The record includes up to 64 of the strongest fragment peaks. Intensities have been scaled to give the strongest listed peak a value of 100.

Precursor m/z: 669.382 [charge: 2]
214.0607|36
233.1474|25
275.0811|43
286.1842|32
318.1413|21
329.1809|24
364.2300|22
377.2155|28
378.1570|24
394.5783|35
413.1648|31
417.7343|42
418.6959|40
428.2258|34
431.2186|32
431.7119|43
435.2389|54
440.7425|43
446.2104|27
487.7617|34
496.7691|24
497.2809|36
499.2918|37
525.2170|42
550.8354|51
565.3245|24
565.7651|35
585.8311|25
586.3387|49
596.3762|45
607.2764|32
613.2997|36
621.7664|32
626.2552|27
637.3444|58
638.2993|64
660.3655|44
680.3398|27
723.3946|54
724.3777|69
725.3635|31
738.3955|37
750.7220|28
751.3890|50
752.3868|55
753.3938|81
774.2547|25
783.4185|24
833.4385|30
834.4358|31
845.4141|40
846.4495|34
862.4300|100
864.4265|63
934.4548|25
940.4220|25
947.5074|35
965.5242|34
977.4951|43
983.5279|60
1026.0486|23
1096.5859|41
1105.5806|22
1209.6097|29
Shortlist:
1) GC[+57.0215]LHGLLLQLTL [highly likely, 90%]
Modifications: carbamidomethylation on C2; Backbone bonds with an ion: 5 of 11; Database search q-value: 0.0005; From protein: Coagulation factor III (F3, A0A0G2JGS5); Protein's organism: Mus musculus; Order not shown by the fragments: G1-G5, L8-Q9, T11-L12
Peak assignments:
638.2993  b6
723.3946  a7
751.3890  b7
660.3655  parent-H2O^2+
525.2170  b5
846.4495  b8-H2O
487.7617  b9-H2O^2+
233.1474  y2
496.7691  b9^2+

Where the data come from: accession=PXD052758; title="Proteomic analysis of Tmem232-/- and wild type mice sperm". Organism of origin: Mus musculus. Sample details: material: sperm from caudal epididymis; time: 8 weeks old; multiplexed genotypes: Tmem232 knockout and wild type. Proteins were digested with trypsin. These spectra were measured on timsTOF Pro. Fragments with a clear isotope pattern were recalculated as singly charged ions.